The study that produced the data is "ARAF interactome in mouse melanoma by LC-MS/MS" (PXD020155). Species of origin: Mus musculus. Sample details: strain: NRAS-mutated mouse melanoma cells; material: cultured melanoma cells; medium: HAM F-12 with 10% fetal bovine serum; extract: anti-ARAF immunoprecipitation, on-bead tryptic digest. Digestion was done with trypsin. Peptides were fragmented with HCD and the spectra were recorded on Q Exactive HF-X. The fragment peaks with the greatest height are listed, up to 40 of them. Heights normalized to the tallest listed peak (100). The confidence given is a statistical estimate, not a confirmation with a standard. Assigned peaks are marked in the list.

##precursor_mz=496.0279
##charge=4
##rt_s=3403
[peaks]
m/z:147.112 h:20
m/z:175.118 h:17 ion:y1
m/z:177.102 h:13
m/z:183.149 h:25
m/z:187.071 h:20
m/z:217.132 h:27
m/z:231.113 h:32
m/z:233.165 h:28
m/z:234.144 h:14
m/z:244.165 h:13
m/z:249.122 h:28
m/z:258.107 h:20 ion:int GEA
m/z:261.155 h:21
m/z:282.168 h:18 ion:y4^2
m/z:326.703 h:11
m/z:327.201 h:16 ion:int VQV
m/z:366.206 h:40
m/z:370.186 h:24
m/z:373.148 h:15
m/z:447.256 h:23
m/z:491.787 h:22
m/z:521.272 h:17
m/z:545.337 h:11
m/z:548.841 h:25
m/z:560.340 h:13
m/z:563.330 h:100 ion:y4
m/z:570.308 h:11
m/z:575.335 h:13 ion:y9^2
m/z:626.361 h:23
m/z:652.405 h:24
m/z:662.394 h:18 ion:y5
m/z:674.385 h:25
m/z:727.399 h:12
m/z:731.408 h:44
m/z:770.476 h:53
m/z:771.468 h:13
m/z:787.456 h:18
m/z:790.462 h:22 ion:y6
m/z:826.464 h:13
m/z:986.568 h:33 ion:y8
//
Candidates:
  YGEALGIKYPVQVPYKR (confidence 0.90)
Elemental formula: C94H145N23O24; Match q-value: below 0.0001; Precursor neutral mass: 1980.082 Da; Order taken from the database: Y1-K8, P10-V11, P14-K16